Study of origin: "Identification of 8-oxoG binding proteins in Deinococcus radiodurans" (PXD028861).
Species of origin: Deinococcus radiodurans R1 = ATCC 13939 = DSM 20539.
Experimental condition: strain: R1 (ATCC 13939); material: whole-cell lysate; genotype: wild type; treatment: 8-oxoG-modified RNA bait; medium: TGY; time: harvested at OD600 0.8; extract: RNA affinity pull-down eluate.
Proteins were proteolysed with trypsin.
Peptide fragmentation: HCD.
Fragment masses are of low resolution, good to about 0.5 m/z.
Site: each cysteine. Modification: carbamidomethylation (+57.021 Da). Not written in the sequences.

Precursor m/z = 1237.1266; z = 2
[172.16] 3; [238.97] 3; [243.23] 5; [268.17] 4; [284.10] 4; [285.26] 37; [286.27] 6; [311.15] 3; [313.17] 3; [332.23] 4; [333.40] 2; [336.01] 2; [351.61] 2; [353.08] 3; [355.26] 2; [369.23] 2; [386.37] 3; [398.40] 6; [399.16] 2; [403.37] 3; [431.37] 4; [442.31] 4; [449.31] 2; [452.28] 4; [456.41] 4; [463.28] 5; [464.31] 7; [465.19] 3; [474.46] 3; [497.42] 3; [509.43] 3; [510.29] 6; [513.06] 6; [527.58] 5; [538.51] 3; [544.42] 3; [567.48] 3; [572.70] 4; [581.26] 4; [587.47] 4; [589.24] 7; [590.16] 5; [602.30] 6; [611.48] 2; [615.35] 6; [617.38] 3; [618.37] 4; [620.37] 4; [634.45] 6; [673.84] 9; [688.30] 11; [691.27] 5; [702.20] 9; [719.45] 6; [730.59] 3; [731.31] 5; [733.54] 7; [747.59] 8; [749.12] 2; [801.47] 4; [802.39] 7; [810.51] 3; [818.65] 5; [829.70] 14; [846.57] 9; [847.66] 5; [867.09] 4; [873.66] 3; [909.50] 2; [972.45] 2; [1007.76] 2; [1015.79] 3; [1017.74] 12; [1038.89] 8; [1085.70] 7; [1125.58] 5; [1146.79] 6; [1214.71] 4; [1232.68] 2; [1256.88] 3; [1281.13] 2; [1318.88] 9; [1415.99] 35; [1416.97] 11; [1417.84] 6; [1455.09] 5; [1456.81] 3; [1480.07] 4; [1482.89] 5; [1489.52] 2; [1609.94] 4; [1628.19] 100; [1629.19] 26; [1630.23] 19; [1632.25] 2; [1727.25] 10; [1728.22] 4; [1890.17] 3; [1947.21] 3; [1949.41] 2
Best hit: NGLIEGYVPDPTAEGSAELTQALK
Estimated probability: 0.99
Other possibilities: none found
Modified residues: none | Precursor error: +0.1 ppm | Matched intensity: 54% | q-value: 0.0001 | Protein: Polyribonucleotide nucleotidyltransferase (pnp, Q9RSR1) | Residues: 275-298 | Protein's organism: Deinococcus radiodurans | Observed mass: 2472.239 Da | Order not fixed by the main ion series: N1-G2, P9-D10, G15-S16, A17-E18, L19-K24
Assignments:
b2: 172.16
b3-NH3: 268.17
b3: 285.26
b4: 398.40
b5-H2O: 509.43
b5-NH3: 510.29
b5: 527.58
b6-NH3: 567.48
y6: 673.84
b7-NH3: 730.59
b7: 747.59
a8: 818.65
b8-NH3: 829.70
b8: 846.57
b8 iso1: 847.66
y8: 873.66
y10: 1017.74
y11: 1146.79
b12: 1256.88
y13: 1318.88
y14: 1415.99
y14 iso1: 1416.97
b14: 1456.81
y16-H2O: 1609.94
y16: 1628.19
y16 iso1: 1629.19
y17: 1727.25
y17 iso1: 1728.22
y18: 1890.17
y19: 1947.21